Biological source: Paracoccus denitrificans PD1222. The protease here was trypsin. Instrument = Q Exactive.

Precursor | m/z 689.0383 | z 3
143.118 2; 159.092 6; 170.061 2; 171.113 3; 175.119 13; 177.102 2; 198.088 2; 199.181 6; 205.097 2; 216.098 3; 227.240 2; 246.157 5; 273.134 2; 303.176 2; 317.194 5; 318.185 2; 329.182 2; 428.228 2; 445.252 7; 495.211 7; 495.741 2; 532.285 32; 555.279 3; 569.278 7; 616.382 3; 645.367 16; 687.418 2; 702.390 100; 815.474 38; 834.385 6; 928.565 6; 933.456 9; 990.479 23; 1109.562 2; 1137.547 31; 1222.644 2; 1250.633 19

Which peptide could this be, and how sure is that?
NWGHPELVGFLIGLSQAAR, probability 99%

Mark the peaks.
int IG-CO (143.118); Imm-W (159.092); int IG (171.113); y1 (175.119); int GF-CO (177.102); int SQ-H2O (198.088); int GF (205.097); int SQ (216.098); y2 (246.157); a2 (273.134); y3 (317.194); int LSQ (329.182); y4-NH3 (428.228); y4 (445.252); b4 (495.211); b9 2+ (495.741); y5 (532.285); b10 2+ (569.278); y6 (645.367); y7 (702.390); y8 (815.474); b7 (834.385); y9 (928.565); b8 (933.456); b9 (990.479); b10 (1137.547); a11 (1222.644); b11 (1250.633)